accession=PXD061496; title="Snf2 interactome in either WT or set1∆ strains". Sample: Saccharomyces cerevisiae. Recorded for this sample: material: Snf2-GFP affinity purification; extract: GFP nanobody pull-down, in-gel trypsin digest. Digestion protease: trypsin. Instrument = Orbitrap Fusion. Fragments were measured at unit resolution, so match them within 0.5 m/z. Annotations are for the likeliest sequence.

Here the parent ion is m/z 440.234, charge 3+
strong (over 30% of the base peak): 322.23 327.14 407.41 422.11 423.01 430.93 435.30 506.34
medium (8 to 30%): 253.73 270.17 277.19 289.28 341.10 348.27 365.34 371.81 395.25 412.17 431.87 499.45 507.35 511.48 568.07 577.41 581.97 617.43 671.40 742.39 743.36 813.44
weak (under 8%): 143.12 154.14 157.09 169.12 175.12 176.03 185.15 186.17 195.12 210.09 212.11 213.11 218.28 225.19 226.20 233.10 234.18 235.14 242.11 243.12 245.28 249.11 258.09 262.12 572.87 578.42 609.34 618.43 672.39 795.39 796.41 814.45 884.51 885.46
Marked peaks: no assignments
Peptide: no peptide assigned
Precursor neutral mass: 1317.680 Da